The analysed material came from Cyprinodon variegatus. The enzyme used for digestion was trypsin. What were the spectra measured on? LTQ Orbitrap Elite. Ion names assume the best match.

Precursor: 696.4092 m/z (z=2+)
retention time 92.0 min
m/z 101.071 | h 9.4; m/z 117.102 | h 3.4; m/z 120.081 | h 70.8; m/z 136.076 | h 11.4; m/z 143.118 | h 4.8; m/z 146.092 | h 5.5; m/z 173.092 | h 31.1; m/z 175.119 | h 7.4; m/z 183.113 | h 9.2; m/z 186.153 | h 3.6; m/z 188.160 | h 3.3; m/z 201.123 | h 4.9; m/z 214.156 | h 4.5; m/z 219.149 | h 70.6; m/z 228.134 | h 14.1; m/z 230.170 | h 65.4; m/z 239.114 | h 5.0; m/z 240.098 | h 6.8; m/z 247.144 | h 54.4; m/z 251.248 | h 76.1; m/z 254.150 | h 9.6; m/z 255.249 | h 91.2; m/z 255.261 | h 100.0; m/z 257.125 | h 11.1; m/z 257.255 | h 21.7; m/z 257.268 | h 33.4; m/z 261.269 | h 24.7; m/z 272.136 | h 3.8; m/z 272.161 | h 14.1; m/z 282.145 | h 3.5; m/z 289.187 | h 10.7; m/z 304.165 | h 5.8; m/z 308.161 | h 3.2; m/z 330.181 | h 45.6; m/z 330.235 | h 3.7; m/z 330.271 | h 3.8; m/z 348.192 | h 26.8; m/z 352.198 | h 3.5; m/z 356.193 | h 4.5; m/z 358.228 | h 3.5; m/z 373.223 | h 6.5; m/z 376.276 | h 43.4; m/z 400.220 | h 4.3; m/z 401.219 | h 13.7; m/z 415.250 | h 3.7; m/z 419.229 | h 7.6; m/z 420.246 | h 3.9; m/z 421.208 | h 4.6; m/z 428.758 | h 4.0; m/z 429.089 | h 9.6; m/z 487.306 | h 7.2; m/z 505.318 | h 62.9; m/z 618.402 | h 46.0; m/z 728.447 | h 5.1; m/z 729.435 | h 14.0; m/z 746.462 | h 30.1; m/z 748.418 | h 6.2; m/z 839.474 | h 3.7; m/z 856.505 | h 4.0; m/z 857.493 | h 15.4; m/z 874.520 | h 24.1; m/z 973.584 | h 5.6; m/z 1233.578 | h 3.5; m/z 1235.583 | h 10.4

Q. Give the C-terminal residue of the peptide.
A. That is lysine (K).

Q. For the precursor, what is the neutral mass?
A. Taking the proton mass 1.00728 off the m/z and then multiplying by 2 gives 1390.804 Da.

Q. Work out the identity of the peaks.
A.
imm Q: 101.071
imm F: 120.081
int. TA: 173.092
int. VT-H2O: 183.113
int. VT: 201.123
a2: 219.149
int. VQ: 228.134
cleaved tag: 230.170
b2: 247.144
int. VTA-H2O: 254.150
int. QQ: 257.125
int. VTA: 272.161
b3-H2O: 330.181
b3: 348.192
int. VQQ: 356.193
y1: 376.276
int. TAVQ: 400.220
b4-H2O: 401.219
b4: 419.229
y5-H2O++: 428.758
y2-H2O: 487.306
y2: 505.318
y3: 618.402
y4-H2O: 728.447
y4-NH3: 729.435
y4: 746.462
y5-H2O: 856.505
y5-NH3: 857.493
y5: 874.520
y6: 973.584

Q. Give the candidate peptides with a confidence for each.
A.
1) FVTAVQQIEK(tmt) (99%)

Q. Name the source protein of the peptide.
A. Glutathione S-transferase kappa (A0A3Q2C6M4), residues 101 to 110.

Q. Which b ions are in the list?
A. b2, b3 and b4.

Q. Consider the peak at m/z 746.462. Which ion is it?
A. mz=746.462; ion=y4; description=the last 4 residues (QIEK), charge 1+